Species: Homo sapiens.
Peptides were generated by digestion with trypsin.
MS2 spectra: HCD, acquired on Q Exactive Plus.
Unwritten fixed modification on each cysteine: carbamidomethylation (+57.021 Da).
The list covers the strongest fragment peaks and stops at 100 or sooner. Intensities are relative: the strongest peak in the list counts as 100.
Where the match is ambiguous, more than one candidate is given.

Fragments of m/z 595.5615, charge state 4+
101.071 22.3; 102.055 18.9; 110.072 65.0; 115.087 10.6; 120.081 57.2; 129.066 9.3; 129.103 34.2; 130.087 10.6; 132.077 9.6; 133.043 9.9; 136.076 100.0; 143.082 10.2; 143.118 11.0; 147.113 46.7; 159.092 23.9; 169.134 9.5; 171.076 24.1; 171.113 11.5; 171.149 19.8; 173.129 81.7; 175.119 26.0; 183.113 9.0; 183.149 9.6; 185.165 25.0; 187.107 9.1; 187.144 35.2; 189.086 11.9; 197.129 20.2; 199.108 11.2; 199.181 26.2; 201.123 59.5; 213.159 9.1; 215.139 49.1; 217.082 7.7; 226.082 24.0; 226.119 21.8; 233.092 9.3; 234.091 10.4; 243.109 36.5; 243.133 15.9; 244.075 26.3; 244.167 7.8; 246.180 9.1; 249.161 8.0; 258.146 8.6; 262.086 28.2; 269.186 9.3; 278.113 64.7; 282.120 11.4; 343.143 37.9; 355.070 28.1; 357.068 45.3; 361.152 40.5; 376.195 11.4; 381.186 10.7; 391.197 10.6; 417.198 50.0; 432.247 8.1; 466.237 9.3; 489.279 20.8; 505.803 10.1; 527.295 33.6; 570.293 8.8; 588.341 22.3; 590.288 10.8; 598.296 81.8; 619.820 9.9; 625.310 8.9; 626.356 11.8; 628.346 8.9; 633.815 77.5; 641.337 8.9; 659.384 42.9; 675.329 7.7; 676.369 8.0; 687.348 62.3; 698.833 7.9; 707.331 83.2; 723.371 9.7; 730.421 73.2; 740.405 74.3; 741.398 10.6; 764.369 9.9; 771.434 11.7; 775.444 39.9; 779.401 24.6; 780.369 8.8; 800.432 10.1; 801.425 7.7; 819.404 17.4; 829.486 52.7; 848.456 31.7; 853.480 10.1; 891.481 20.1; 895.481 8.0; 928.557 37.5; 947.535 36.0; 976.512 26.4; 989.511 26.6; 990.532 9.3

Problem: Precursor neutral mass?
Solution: Computed: 2378.217 Da. Method: (m/z − 1.00728) × 4.

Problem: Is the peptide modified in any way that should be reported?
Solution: Yes, modified as follows: oxidation on M12.

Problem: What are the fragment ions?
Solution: 101.071 Imm-Q, 102.055 a1, 110.072 Imm-H, 129.103 y1-18, 130.087 y1-17, 136.076 Imm-Y, 147.113 y1, 246.180 y2, 282.120 int. SGH, 381.186 int. VSGH, 527.295 y5, 598.296 b10^2, 625.310 b11-17^2, 626.356 y6, 633.815 b11^2, 676.369 y13-18^2, 707.331 b12^2, 723.371 y7-17, 740.405 y7, 853.480 y8, 895.481 b7

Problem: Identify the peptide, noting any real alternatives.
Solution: EYRPHLVDQGAM[+15.9949]LLNVSGHVK
P(correct): 98%
Close rivals: none

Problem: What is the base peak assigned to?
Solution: m/z 136.076 represents Imm-Y, namely the immonium ion of tyrosine.

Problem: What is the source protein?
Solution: Protein-glutamine gamma-glutamyltransferase K (TGM1, P22735), residues 654 to 674.

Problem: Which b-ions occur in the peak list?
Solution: b7, b10, b11 and b12.

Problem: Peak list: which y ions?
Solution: y1, y2, y5, y6, y7 and y8.